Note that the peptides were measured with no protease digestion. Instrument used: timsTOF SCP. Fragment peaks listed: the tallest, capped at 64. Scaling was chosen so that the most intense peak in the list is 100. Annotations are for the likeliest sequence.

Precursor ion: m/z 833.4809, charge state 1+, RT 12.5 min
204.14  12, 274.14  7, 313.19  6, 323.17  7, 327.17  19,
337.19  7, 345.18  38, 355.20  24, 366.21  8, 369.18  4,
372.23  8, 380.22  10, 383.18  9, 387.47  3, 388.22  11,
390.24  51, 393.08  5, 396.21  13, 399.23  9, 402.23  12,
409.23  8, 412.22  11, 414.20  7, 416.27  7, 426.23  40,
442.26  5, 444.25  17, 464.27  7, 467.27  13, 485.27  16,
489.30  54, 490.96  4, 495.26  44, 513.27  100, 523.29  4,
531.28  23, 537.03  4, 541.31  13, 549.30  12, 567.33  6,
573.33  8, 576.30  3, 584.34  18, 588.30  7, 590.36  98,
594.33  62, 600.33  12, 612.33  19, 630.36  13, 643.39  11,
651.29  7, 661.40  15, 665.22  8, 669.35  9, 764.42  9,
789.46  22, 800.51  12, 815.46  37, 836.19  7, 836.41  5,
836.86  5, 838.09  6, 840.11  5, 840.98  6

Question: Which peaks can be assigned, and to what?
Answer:
y2 +GK: 204.14
y4 +SV: 390.24
y5 +V: 489.30
y6 +T: 590.36
y7 +A: 661.40
b4: 345.18
b5 +V: 444.25
b6 +S: 531.28
b7 +V: 630.36
y4-H2O: 372.23
y6-NH3: 573.33
y7-H2O: 643.39
b4-H2O: 327.17
b5-H2O: 426.23
b6-H2O: 513.27
b7-H2O: 612.33
b8-H2O: 669.35
precursor-H2O: 815.46
int TAT: 274.14

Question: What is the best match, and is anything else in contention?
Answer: ATATVSVGK
Reliability: 99%

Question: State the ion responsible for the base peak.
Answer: m/z: 513.27 | Ion: b6-H2O | Description: the first 6 residues (ATATVS), charge 1+ after loss of water

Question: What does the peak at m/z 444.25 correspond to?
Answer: The annotation at m/z 444.25 is b5, which stands for the first 5 residues (ATATV), charge 1+.

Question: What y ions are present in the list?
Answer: y2, y4, y5, y6 and y7.

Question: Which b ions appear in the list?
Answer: b4, b5, b6 and b7.